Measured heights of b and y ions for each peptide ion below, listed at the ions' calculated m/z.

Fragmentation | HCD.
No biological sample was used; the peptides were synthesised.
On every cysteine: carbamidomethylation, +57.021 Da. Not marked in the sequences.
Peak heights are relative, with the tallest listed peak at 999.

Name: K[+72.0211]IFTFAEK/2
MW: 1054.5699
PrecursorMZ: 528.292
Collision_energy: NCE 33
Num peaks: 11
147.113 140 y1
276.155 110 y2
314.207 139 b2
347.193 163 y3
355.200 19 b5 2+
461.276 44 b3
494.261 160 y4
562.324 16 b4
595.309 193 y5
742.377 999 y6
855.461 230 y7

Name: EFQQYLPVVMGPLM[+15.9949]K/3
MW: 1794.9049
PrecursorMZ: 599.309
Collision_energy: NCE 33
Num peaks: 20
147.113 132 y1
252.646 52 y4 2+
277.118 97 b2
281.157 31 y5 2+
294.148 264 y2
346.677 35 y6 2+
405.177 80 b3
407.232 68 y3
494.272 95 y9 2+
504.285 730 y4
533.235 235 b4
561.307 999 y5
692.347 710 y6
696.299 522 b5
791.415 519 y7
809.383 399 b6
890.484 119 y8
906.436 74 b7
987.537 349 y9
1005.504 53 b8

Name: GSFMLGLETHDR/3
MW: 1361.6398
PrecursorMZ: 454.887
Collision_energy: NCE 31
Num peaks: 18
145.061 118 b2
175.119 999 y1
264.630 45 y4 2+
290.146 102 y2
292.129 139 b3
385.693 133 y6 2+
414.204 471 y7 2+
423.170 38 b4
427.205 58 y3
470.746 636 y8 2+
528.253 307 y4
536.266 237 y9 2+
609.800 60 y10 2+
657.295 273 y5
706.359 154 b7
770.379 96 y6
827.401 379 y7
940.485 108 y8

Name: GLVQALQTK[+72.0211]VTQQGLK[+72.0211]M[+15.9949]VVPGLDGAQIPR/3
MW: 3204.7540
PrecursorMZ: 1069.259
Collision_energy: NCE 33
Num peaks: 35
171.113 15 b2
175.119 41 y1
270.181 26 b3
272.172 80 y2
385.256 23 y3
398.240 13 b4
469.277 42 b5
512.283 72 y10 2+
513.314 13 y4
561.817 15 y11 2+
582.361 37 b6
584.352 7 y5
641.373 164 y6
710.420 21 b7
756.400 66 y7
762.923 8 b14 2+
811.467 23 b8
841.469 13 y15 2+
869.484 24 y8
926.505 67 y9
1011.583 25 b9
1023.558 999 y10
1110.652 42 b10
1122.627 183 y11
1211.699 14 b11
1221.695 76 y12
1339.758 13 b12
1368.730 59 y13
1467.802 12 b27 2+
1467.817 12 b13
1468.797 8 y26 2+
1524.838 9 b14
1568.846 13 y14
1637.922 22 b15
1738.952 7 y16

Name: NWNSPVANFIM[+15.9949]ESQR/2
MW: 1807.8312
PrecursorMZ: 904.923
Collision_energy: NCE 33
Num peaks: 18
175.119 838 y1
301.130 523 b2
303.178 211 y2
390.210 123 y3
415.172 158 b3
502.204 97 b4
519.252 381 y4
654.324 134 y11 2+
666.288 125 y5
769.363 92 b7
779.372 84 y6
926.440 85 y7
1111.520 192 y9
1210.589 61 y10
1290.594 999 b11
1307.641 275 y11
1394.673 138 y12
1508.716 65 y13

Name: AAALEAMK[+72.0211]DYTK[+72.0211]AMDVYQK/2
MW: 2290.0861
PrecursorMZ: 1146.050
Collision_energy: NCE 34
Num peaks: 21
143.081 330 b2
147.113 171 y1
214.119 999 b3
275.171 258 y2
327.203 222 b4
438.235 717 y3
456.245 322 b5
527.282 396 b6
537.303 345 y4
652.330 381 y5
658.323 103 b7
783.371 387 y6
854.408 532 y7
973.466 84 b9
1054.524 251 y8
1155.571 246 y9
1318.635 259 y10
1433.662 345 y11
1633.778 290 y12
1764.818 116 y13
1835.855 101 y14

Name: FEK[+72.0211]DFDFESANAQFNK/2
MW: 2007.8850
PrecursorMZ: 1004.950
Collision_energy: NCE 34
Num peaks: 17
147.113 476 y1
261.156 737 y2
277.118 840 b2
408.224 995 y3
477.234 956 b3
536.283 438 y4
592.261 569 b4
607.320 547 y5
721.363 504 y6
792.400 321 y7
854.357 159 b6
879.432 999 y8
1008.474 650 y9
1155.543 606 y10
1270.570 676 y11
1417.638 473 y12
1532.665 342 y13

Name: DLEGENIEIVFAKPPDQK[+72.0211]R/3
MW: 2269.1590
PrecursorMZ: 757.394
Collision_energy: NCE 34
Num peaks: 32
175.119 261 y1
229.118 359 b2
358.161 40 b3
358.190 13 y5 2+
375.235 13 y2
406.717 107 y6 2+
415.182 18 b4
470.764 23 y7 2+
503.294 157 y3
506.283 9 y8 2+
579.817 27 y9 2+
618.321 28 y4
629.351 94 y10 2+
658.268 13 b6
685.893 33 y11 2+
715.373 66 y5
750.414 67 y12 2+
771.352 30 b7
806.956 33 y13 2+
812.426 999 y6
863.978 40 y14 2+
884.444 10 b16 2+
900.395 14 b8
928.499 7 y15 2+
940.521 171 y7
957.010 69 y16 2+
1011.558 182 y8
1021.531 41 y17 2+
1158.627 284 y9
1257.695 188 y10
1370.779 62 y11
1499.822 64 y12

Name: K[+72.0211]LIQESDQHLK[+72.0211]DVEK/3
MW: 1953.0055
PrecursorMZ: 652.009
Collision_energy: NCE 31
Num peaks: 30
147.113 953 y1
276.155 189 y2
314.207 999 b2
342.700 15 b5 2+
345.687 11 y5 2+
375.224 287 y3
427.292 358 b3
470.759 128 y7 2+
490.251 308 y4
534.788 144 y8 2+
555.350 58 b4
592.301 136 y9 2+
632.830 13 b10 2+
635.817 563 y10 2+
684.393 41 b5
690.367 160 y5
700.339 226 y11 2+
764.368 536 y12 2+
790.402 51 b12 2+
803.451 292 y6
820.910 853 y13 2+
877.452 142 y14 2+
886.452 16 b7
940.510 120 y7
1014.510 29 b8
1068.568 46 y8
1151.569 47 b9
1183.595 83 y9
1270.627 101 y10
1399.670 104 y11

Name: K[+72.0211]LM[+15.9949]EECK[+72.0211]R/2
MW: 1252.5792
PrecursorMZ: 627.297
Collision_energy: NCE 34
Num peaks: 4
175.119 999 y1
314.207 346 b2
375.235 69 y2
461.243 100 b3

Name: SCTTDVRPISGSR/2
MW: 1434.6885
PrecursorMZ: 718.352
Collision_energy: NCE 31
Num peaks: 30
175.119 149 y1
248.070 102 b2
262.151 4 y2
308.674 4 y6 2+
319.172 21 y3
349.118 28 b3
386.725 25 y7 2+
406.204 36 y4
436.259 999 y8 2+
450.165 4 b4
493.773 18 y9 2+
519.289 3 y5
544.296 9 y10 2+
559.269 10 b10 2+
565.192 9 b5
587.780 2 b11 2+
594.820 27 y11 2+
616.341 164 y6
631.296 3 b12 2+
664.261 12 b6
674.836 26 y12 2+
772.442 10 y7
820.362 52 b7
871.511 7 y8
986.538 3 y9
1030.499 10 b9
1087.585 3 y10
1117.531 12 b10
1174.552 12 b11
1261.584 32 b12

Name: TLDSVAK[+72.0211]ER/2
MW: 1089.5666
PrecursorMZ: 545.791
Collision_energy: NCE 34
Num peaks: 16
175.119 157 y1
215.139 194 b2
288.161 4 y4 2+
304.162 37 y2
330.166 114 b3
337.695 3 y5 2+
417.198 22 b4
495.267 3 y8 2+
504.278 81 y3
516.266 3 b5
575.315 370 y4
587.304 2 b6
674.383 129 y5
761.415 486 y6
876.442 999 y7
989.526 27 y8